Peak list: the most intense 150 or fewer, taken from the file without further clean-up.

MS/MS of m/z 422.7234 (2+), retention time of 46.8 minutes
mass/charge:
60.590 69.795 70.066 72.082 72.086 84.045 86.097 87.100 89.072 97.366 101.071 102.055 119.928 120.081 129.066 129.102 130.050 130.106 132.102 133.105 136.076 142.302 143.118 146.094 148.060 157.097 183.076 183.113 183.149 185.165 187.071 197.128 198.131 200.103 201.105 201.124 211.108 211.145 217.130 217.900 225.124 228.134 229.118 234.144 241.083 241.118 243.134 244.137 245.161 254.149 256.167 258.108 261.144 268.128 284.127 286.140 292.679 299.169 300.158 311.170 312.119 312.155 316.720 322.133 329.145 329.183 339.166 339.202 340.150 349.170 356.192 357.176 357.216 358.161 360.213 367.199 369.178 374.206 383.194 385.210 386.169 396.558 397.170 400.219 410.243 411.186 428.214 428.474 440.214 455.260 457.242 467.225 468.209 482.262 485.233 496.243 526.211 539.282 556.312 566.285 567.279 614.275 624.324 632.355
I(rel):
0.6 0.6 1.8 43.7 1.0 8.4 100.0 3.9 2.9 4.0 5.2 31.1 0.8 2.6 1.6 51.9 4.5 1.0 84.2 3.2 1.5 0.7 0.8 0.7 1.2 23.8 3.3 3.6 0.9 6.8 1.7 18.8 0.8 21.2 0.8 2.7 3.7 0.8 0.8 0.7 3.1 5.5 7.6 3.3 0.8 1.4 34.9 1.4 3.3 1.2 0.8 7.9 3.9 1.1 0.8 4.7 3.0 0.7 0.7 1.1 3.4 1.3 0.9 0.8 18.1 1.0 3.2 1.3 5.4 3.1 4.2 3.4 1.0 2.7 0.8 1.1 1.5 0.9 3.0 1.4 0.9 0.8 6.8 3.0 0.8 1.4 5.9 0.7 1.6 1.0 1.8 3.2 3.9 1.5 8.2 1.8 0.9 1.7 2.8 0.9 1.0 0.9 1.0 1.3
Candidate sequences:
1. GVAQEVEI 99%
Theoretical neutral mass: 843.4338 Da | Intensity explained: 78% | Bond coverage: 6 of 7 | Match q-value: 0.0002 | Source protein: Iminosuccinate reductase (bhcD, A1B8Z0) | Residues the ladder does not order: G1-V2
Peak labels: 72.082 = imm(V) | 84.045 = imm(E-H2O) | 86.097 = imm(L/I) | 87.100 = imm(L/I) isotope | 101.071 = imm(Q) | 102.055 = imm(E) | 129.102 = a2 | 130.106 = a2 isotope | 132.102 = y1 | 133.105 = y1 isotope | 157.097 = b2 | 200.103 = internal-AQ | 201.105 = internal-AQ isotope | 201.124 = internal-EV-CO | 211.108 = internal-EV-H2O | 228.134 = b3 | 229.118 = internal-EV | 243.134 = y2-H2O | 244.137 = y2-H2O isotope | 258.108 = internal-QE | 261.144 = y2 | 299.169 = internal-VAQ | 329.145 = internal-AQE | 339.166 = b4-NH3 | 340.150 = internal-EVE-H2O | 356.192 = b4 | 357.176 = internal-QEV | 358.161 = internal-EVE | 360.213 = y3 | 428.214 = internal-VAQE | 457.242 = a5 | 467.225 = b5-H2O | 468.209 = b5-NH3 | 485.233 = b5 | 567.279 = b6-NH3

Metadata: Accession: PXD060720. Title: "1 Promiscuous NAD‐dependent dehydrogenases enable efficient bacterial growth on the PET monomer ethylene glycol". The specimen is from Paracoccus denitrificans SD1. Recorded for this sample: material: cells. enzyme=trypsin. Setup: Orbitrap Exploris 480, HCD.